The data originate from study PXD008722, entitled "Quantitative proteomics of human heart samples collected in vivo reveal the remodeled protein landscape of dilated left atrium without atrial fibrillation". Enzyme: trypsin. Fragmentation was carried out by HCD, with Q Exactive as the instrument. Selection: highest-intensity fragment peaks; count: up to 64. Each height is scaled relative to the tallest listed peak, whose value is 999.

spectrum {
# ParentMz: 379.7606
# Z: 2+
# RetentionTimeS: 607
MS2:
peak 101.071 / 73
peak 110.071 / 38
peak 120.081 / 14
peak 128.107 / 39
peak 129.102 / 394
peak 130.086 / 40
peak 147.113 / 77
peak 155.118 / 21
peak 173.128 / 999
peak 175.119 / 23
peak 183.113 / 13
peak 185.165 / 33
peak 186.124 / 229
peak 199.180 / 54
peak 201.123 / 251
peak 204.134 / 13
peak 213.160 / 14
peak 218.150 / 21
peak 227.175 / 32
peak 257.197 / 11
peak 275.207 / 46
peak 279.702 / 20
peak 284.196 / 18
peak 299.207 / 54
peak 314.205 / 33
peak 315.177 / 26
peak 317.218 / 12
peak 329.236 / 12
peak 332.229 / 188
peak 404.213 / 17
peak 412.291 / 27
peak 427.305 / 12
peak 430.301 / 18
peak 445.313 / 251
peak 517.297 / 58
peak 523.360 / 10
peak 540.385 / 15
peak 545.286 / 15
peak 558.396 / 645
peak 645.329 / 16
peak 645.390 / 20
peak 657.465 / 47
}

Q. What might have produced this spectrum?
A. TVILGKK - confident, 99%

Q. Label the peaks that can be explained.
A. 147.113 y_1; 275.207 y_2; 332.229 y_3; 445.313 y_4; 558.396 y_5; 279.702 y_5++; 657.465 y_6; 329.236 y_6++; 201.123 b_2; 314.205 b_3; 129.102 y_1-H2O; 130.086 y_1-NH3; 257.197 y_2-H2O; 427.305 y_4-H2O; 183.113 b_2-H2O; 173.128 a_2; 185.165 int. VI-CO; 186.124 int. GK; 199.180 int. IL-CO; 213.160 int. VI; 227.175 int. IL; 284.196 int. ILG; 299.207 int. LGK; 412.291 int. ILGK